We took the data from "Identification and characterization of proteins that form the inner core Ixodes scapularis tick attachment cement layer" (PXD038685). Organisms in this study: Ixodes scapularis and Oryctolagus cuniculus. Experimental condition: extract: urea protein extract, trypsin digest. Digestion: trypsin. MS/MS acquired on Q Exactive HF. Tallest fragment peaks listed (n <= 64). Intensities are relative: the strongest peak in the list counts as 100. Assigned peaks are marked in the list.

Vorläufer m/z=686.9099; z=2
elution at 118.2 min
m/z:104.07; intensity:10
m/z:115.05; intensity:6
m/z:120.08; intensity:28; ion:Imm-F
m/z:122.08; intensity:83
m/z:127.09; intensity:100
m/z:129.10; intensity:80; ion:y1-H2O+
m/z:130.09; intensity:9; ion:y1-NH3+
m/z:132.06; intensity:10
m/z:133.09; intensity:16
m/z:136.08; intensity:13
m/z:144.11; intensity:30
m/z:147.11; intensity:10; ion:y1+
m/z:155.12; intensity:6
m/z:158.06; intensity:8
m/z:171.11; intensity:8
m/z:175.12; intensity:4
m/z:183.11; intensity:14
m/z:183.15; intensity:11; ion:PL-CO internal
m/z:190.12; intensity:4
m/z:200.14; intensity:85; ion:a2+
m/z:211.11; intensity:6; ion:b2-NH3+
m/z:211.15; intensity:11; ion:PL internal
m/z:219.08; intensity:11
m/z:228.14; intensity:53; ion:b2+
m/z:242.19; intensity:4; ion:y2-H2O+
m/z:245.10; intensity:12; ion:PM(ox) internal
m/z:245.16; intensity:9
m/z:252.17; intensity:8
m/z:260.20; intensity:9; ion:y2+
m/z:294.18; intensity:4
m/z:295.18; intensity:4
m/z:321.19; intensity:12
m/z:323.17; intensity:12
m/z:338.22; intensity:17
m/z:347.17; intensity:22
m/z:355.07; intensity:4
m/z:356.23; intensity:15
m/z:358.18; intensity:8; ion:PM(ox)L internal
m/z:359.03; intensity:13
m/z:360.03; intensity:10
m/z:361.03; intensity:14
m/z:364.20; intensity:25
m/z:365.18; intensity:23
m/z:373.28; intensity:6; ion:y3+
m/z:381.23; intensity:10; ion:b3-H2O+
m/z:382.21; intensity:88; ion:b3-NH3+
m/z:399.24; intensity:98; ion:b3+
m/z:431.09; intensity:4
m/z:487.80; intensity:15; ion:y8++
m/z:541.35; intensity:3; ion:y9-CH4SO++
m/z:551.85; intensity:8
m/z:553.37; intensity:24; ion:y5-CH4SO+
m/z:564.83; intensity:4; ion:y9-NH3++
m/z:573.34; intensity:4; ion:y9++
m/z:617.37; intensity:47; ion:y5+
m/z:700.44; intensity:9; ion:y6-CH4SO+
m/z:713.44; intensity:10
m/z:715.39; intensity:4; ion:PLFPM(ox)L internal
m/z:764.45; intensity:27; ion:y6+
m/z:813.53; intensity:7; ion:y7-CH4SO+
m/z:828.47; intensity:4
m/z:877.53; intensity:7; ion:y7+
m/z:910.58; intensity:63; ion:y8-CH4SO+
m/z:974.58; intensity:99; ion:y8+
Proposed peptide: NLK(carb)PLFPM(ox)LLK (confidence 90%)
Explained intensity: 61%; Bond coverage: 8 of 10; Measured neutral mass: 1371.805 Da; Stretches of unproven order: N1-L2, P7-M8